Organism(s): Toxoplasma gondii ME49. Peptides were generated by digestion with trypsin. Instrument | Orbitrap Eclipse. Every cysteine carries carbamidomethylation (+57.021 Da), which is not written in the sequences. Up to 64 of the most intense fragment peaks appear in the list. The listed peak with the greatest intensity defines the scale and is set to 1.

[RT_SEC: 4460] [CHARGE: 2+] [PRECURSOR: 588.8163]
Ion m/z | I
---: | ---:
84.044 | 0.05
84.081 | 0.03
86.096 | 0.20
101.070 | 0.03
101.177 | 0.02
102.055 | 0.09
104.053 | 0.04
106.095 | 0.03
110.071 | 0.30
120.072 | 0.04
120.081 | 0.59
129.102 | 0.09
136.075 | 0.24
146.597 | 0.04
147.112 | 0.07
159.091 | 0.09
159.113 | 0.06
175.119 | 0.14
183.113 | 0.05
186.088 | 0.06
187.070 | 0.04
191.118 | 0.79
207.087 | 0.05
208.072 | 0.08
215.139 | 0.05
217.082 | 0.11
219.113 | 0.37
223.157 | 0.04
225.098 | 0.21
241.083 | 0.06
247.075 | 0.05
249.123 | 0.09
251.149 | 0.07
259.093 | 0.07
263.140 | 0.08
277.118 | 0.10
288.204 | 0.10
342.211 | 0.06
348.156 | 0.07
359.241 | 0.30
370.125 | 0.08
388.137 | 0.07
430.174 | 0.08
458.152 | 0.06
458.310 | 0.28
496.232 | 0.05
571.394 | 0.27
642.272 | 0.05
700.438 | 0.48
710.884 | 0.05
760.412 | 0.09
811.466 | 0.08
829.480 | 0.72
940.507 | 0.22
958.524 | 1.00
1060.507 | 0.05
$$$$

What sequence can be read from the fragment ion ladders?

Neutral mass 1175.618 Da (precursor m/z 588.8163, 2+).

We read the y series from the C-terminus, starting from water plus a proton (19.018):
y1 175.119: +156.101 = R
y2 288.204: +113.085 = L/I
y3 359.241: +71.037 = A
y4 458.310: +99.069 = V
y5 571.394: +113.084 = L/I
y6 700.438: +129.044 = E
y7 829.480: +129.042 = E
y8 958.524: +129.044 = E
Subtracting the last y ion from MH+: 218.10 = a gap that may be A + F (this step gives no order)

Take a proton (1.007) as the start and read the b series from the N-terminus:
b2 219.113: +218.106 = a gap that may be A + F (this step gives no order)
b3 348.156: +129.043 = E

These steps get as far as <218.106>EEELVALR, leaving the gaps open. Each L may be isoleucine.

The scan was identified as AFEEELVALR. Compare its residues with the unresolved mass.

- AF: calculated 218.106, observed 218.106
Whole peptide: calculated 1175.619 Da, measured 1175.618.

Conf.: confident, 99%
What each peak is:
* 175.119 = y1+
* 288.204 = y2+
* 359.241 = y3+
* 458.310 = y4+
* 571.394 = y5+
* 700.438 = y6+
* 829.480 = y7+
* 958.524 = y8+
* 219.113 = b2+
* 348.156 = b3+
* 342.211 = y3-NH3+
* 811.466 = y7-H2O+
* 940.507 = y8-H2O+
* 191.118 = a2+
* 241.083 = internal EE-H2O
* 249.123 = internal FE-CO
* 259.093 = internal EE
* 277.118 = internal FE
* 370.125 = internal EEE-H2O
* 388.137 = internal EEE
* 84.044 = imm E-H2O
* 86.096 = imm L/I
* 102.055 = imm E
* 120.081 = imm F